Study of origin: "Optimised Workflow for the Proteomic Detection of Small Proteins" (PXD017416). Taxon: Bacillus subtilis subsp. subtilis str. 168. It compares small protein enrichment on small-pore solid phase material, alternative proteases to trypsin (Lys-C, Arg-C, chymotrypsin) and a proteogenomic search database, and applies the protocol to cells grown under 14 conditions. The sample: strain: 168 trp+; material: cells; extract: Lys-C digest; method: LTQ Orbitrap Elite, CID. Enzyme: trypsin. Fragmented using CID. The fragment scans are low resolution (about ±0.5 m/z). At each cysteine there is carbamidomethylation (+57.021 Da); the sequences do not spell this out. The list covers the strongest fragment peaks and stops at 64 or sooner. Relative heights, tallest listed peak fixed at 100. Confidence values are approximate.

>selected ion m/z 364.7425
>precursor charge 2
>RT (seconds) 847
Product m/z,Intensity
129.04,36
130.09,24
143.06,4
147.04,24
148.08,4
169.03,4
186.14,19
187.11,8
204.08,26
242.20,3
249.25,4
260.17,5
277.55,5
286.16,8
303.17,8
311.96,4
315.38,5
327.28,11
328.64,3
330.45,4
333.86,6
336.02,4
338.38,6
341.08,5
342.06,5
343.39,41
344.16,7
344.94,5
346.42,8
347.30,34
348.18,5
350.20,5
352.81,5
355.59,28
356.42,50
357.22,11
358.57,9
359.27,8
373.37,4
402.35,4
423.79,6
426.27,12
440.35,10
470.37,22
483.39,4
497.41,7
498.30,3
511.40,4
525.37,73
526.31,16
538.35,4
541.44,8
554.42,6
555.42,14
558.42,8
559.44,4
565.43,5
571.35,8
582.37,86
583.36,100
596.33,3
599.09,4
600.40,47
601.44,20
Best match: GLRVVGK
Reliability: near certain, 99%
Modifications: none | Chemical formula: C32H61N11O8 | Calculated mass: 727.4705 Da | Error: -0.0 ppm | Share of listed intensity explained: 41% | Cleavages seen: 5 of 6 | Protein: Aconitate hydratase A (citB, P09339) | Organism: Bacillus subtilis | Observed mass: 727.470 Da | Order taken from the database: G1-L2
Peak annotations:
- 582.37: b6
- 525.37: b5
- 129.04: y1-H2O
- 355.59: precursor-H2O++
- 204.08: y2
- 147.04: y1
- 186.14: y2-H2O
- 526.31: b5 isotope
- 426.27: b4
- 327.28: b3
- 286.16: y3-NH3
- 303.17: y3
- 558.42: y5
- 554.42: a6
- 565.43: b6-NH3
- 143.06: a2
- 559.44: y5 isotope
- 402.35: y4